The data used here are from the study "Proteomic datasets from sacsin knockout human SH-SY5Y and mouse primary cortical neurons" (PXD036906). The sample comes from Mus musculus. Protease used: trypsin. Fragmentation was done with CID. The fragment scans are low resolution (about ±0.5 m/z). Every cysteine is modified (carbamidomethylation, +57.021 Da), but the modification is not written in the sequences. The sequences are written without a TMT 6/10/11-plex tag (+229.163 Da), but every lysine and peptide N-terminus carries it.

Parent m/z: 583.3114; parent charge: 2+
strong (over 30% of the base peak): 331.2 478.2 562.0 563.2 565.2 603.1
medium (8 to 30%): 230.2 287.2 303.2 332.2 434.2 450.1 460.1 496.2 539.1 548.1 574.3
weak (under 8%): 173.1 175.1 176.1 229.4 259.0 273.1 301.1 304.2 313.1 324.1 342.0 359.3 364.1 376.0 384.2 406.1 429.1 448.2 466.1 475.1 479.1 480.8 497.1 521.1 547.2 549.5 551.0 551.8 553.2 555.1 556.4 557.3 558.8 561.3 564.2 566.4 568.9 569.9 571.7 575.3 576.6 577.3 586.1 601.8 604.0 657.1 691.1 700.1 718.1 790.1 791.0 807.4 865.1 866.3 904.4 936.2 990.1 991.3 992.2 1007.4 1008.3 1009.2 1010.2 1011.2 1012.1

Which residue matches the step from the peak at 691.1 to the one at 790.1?
The step is 99.0; valine (V) has residue mass 99.1 and matches it.

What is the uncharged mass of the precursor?
M = (m/z − 1.00728) × 2 = 1164.608 Da.

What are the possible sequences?
AFDQVNSR (near certain, 99%)

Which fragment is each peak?
y1 (175.1), b1 (301.1), b2 (448.2), prec-H2O²⁺ (574.3), y5-NH3 (586.1), y5 (603.1), y5 isotope (604.0), b4 (691.1), y6 (718.1), b5 (790.1), b5 isotope (791.0), y7 (865.1), b6 (904.4), b7 (991.3), b7 isotope (992.2)

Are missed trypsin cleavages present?
Missed sites: 0.

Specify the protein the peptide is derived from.
Ankyrin repeat domain-containing protein 34B (Ankrd34b, Q3UUF8), residues 305 to 312.